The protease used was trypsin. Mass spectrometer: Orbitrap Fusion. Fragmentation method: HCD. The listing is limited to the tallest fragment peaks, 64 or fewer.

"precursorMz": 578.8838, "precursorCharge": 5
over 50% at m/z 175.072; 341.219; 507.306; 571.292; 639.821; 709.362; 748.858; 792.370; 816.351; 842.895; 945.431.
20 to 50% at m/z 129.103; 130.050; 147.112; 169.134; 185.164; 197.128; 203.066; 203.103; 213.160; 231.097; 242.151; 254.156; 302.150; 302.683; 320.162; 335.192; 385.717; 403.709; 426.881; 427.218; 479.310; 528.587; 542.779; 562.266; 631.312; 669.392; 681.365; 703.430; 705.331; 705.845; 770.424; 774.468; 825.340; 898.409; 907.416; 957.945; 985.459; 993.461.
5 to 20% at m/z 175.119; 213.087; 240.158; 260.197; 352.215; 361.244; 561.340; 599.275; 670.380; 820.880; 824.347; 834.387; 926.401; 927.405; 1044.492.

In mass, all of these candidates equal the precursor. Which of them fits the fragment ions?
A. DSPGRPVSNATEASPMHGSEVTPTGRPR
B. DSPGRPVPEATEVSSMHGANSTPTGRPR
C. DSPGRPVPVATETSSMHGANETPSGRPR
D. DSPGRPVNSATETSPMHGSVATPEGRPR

C
Counting the matched b and y ions gives 3 for A, 5 for B, 20 for C and 4 for D.

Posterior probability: 0.99
Interpreted peaks: 169.13 = int. PV-CO; 175.07 = a2; 175.12 = y1; 197.13 = int. PV; 203.07 = b2; 203.10 = int. TE-CO; 213.09 = int. TE-H2O; 231.10 = int. TE; 335.19 = y6^2+; 385.72 = y7^2+; 403.71 = b8^2+; 426.88 = y12^3+; 427.22 = y12^3+ M+1; 507.31 = int. PGRPV; 528.59 = y15^3+; 542.78 = y10^2+; 562.27 = y16^3+; 571.29 = y11^2+; 631.31 = y12-NH3^2+; 639.82 = y12^2+; 681.37 = a7; 705.33 = y13^2+; 709.36 = b7; 748.86 = y14^2+; 770.42 = y7; 792.37 = y15^2+; 834.39 = y16-NH3^2+; 842.90 = y16^2+; 898.41 = y17-H2O^2+; 907.42 = y17^2+; 957.95 = y18^2+; 993.46 = y19^2+